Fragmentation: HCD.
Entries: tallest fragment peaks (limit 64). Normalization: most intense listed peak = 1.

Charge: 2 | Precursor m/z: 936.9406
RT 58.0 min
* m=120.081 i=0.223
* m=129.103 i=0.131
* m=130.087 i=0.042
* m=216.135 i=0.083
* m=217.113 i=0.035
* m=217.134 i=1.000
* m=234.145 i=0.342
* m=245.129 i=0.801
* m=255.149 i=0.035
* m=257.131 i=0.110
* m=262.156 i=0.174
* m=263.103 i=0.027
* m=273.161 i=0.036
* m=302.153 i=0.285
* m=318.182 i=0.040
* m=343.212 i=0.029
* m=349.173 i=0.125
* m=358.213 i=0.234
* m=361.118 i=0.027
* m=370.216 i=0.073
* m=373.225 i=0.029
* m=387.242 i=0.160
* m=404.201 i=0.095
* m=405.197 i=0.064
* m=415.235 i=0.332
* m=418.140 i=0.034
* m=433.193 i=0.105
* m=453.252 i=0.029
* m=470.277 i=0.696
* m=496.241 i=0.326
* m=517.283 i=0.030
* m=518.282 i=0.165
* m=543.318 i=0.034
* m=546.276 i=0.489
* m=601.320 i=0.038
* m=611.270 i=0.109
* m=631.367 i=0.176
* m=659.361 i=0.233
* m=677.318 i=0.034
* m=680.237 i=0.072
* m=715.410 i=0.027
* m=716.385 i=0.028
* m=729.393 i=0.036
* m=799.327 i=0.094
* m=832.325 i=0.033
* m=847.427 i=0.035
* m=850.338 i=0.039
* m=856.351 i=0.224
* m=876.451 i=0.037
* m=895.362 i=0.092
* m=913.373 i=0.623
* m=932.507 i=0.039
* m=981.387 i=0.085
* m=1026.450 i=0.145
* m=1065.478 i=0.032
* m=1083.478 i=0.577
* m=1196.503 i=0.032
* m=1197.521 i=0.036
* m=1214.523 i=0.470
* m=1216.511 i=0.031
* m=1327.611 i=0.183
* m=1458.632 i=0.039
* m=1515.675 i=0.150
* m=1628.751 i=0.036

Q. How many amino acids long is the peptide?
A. Length: 18 residues.

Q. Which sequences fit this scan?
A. {"PFLGMIMGLGGGMDFDSK": 0.99}

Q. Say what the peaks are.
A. imm. F at 120.081; y1-H2O at 129.103; y1-NH3 at 130.087; y2-H2O at 216.135; a2 at 217.134; y2 at 234.145; b2 at 245.129; DF internal at 263.103; LGM internal at 302.153; FLG internal at 318.182; y3 at 349.173; b3 at 358.213; GGMD internal at 361.118; a4 at 387.242; b4 at 415.235; GMIM internal at 433.193; y4 at 496.241; a5 at 518.282; b5 at 546.276; y5 at 611.270; a6 at 631.367; b6 at 659.361; y7 at 799.327; b8 at 847.427; y8 at 856.351; y9-H2O at 895.362; y9 at 913.373; y10 at 1026.450; y11-H2O at 1065.478; y11 at 1083.478; y12-H2O at 1196.503; y12 at 1214.523; y13 at 1327.611; y14 at 1458.632; y15 at 1515.675; y16 at 1628.751

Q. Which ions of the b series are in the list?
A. b2, b3, b4, b5, b6 and b8.

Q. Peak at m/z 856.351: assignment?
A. The peak at m/z 856.351 is the ion y8, which here means the last 8 residues (GGMDFDSK), charge 1+.

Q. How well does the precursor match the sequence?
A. Taking 936.9383 as the calculated m/z, the error equals +2.5 ppm.

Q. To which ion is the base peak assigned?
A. That's a2 at m/z 217.134, in other words the first 2 residues (PF), charge 1+, minus CO.